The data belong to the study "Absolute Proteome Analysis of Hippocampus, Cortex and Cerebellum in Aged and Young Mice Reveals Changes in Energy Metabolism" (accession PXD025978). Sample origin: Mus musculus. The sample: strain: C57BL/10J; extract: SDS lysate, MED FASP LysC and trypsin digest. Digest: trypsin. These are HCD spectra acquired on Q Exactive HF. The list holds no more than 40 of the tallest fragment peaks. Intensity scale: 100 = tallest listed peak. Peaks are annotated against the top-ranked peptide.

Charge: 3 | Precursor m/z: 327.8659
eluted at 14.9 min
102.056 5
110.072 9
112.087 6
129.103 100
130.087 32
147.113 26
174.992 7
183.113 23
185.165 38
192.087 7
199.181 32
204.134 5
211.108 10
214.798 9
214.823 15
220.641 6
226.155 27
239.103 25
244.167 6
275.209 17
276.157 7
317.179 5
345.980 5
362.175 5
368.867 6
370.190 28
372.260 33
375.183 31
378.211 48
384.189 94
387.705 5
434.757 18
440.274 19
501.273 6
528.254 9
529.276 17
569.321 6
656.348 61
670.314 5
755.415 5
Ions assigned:
| m/z | ion |
|---|---|
| 147.113 | y1 +K |
| 440.274 | y3 +HR |
| 220.641 | y3++ |
| 569.321 | y4 +E |
| 656.348 | y5 +S |
| 755.415 | y6 +V |
| 378.211 | y6++ |
| 434.757 | y7++ +L |
| 129.103 | y1-H2O |
| 130.087 | y1-NH3 |
| 276.157 | y4-H2O++ |
| 199.181 | a2 |
| 102.056 | imm(E) |
| 110.072 | imm(H) |
| 112.087 | imm(R-NH3) |
Call: LLVSEHRK (firm, 99%)
Modifications: none
Formula: C43H76N14O12
Monoisotopic mass: 980.5767 Da
Precursor mass error: -0.9 ppm
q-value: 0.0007
From protein: Centrosomal protein of 76 kDa (Cep76, Q0VEJ0)
Location: 534-541
Protein's organism: Mus musculus